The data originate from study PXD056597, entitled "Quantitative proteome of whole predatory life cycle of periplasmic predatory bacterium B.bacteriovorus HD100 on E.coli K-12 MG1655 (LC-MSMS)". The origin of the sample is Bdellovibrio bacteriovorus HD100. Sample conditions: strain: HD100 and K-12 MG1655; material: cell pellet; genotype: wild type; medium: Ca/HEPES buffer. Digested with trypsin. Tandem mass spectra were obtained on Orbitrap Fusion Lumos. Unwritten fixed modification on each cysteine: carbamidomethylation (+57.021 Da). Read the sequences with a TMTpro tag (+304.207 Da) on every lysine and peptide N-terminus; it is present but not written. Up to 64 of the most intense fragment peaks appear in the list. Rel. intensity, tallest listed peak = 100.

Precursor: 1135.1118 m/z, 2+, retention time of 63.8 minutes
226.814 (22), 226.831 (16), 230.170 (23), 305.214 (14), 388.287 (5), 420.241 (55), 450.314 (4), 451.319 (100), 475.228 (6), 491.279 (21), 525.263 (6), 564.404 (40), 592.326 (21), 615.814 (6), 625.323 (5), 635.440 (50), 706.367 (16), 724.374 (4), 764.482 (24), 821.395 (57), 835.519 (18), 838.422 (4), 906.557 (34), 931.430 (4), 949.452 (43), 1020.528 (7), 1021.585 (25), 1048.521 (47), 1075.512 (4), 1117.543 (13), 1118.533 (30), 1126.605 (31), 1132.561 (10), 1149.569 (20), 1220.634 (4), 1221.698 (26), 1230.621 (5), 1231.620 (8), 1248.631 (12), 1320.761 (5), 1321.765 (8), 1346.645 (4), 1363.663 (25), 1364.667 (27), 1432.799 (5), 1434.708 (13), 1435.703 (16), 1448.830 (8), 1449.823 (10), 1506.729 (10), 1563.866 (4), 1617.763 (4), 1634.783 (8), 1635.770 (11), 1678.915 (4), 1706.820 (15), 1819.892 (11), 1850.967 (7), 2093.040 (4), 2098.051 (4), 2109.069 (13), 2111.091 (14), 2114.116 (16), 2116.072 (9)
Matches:
1. DATNDQVTVDAAEAIK - 0.99
PTMs: only the fixed ones
Molecular formula: C84[13C]14H163N21[15N]4O35
Calculated mass: 2268.2095 Da
Mass error: -0.2 ppm
Intensity explained: 73%
Cleavages seen: 15 of 15
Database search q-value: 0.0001
From protein: Isocitrate dehydrogenase [NADP] (icdA, Q6MH39)
Species: Bdellovibrio bacteriovorus
Measured neutral mass: 2268.209 Da
Assigned peaks: 305.214 -> cleaved tag | 420.241 -> b1 | 451.319 -> y1 | 491.279 -> b2 | 564.404 -> y2 | 592.326 -> b3 | 635.440 -> y3 | 706.367 -> b4 | 764.482 -> y4 | 821.395 -> b5 | 835.519 -> y5 | 906.557 -> y6 | 949.452 -> b6 | 1020.528 -> a7 | 1021.585 -> y7 | 1048.521 -> b7 | 1126.605 -> prec-NH3^2 | 1149.569 -> b8 | 1221.698 -> y9 | 1230.621 -> b9-H2O | 1231.620 -> b9-NH3 | 1248.631 -> b9 | 1320.761 -> y10 | 1346.645 -> b10-NH3 | 1363.663 -> b10 | 1364.667 -> b10 13C | 1434.708 -> b11 | 1435.703 -> b11 13C | 1448.830 -> y11 | 1449.823 -> y11 13C | 1617.763 -> b13-NH3 | 1634.783 -> b13